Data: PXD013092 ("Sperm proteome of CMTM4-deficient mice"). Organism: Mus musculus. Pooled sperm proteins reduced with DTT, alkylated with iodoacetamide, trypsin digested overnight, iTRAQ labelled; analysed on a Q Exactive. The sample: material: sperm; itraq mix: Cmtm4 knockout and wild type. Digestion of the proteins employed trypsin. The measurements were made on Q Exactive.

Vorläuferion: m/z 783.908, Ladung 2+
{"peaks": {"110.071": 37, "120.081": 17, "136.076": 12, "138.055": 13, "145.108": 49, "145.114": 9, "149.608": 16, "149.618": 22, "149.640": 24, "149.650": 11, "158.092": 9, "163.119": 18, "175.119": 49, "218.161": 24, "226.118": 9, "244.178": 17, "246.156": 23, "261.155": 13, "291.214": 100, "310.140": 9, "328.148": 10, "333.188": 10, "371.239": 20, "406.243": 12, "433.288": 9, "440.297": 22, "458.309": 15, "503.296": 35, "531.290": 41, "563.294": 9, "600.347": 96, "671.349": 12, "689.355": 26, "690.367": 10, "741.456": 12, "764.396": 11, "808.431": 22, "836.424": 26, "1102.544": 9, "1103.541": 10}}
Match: (+144.10)-TLGDTGFMPPDK(+144.10)
Assignment confidence: 99%
Matched intensity: 55% | Backbone bonds with an ion: 8 of 11 | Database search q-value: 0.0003 | From protein: Serine/threonine-protein phosphatase PGAM5, mitochondrial (Pgam5, Q8BX10) | Location: 273-284 | Observed mass: 1565.801 Da
Fragment matches: 291.21 -> y1 | 600.35 -> y4 | 145.11 -> cleaved tag | 531.29 -> b4 | 503.30 -> y3 | 689.36 -> b6 | 836.42 -> b7 | 218.16 -> a1 | 246.16 -> b1 | 808.43 -> a7 | 120.08 -> Imm-F | 406.24 -> y2 | 671.35 -> b6-H2O | 310.14 -> int PPD